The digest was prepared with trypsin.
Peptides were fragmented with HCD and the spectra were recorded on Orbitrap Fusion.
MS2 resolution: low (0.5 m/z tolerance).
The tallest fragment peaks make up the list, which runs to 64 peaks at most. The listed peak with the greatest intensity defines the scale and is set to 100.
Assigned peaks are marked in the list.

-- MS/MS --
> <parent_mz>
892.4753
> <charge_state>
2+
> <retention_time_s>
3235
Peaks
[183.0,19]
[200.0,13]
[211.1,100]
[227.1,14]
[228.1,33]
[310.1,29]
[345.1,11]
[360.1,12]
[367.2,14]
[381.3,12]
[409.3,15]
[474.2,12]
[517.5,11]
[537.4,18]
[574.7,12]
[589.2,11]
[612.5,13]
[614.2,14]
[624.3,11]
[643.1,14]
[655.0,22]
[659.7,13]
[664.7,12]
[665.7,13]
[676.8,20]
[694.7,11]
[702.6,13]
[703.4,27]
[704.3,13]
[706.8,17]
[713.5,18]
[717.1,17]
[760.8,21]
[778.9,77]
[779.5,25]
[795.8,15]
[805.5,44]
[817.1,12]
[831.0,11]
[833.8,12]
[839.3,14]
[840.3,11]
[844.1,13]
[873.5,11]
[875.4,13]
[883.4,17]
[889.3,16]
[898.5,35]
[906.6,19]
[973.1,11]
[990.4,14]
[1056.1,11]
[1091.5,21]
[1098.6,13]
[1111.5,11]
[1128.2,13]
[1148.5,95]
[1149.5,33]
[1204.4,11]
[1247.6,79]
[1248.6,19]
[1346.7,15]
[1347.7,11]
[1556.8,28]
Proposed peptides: unidentified